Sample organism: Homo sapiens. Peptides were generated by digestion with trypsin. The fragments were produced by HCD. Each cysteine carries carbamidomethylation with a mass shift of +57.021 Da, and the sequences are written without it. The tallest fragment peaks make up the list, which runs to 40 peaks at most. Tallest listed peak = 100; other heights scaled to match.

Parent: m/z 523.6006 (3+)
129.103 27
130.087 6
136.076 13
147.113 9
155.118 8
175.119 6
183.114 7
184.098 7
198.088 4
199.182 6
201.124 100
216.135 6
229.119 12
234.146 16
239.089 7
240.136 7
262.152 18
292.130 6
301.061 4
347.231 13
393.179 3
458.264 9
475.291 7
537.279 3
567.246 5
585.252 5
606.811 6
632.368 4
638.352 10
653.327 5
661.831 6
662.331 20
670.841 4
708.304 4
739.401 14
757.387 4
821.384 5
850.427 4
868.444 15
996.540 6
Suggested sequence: N[Deamidated]LQSEKETYQLSK, probability 99%
Molecular formula: C67H109N17O26 | Backbone bonds with an ion: 10 of 12 | Species: Homo sapiens | Observed mass: 1567.780 Da | Order not fixed by the main ion series: N1-L2, S4-E5
Assignments: 201.124: a2, 129.103: y1-H2O, 662.331: y11-NH3^2, 234.146: y2, 868.444: y7, 739.401: y6, 347.231: y3, 136.076: Y immonium, 229.119: b2, 638.352: y5, 147.113: y1, 458.264: y4-NH3, 475.291: y4, 130.087: y1-NH3, 216.135: y2-H2O, 606.811: y10^2, 996.540: y8, 292.130: int YQ, 661.831: y11-H2O^2, 850.427: y7-H2O, 670.841: y11^2, 393.179: int TYQ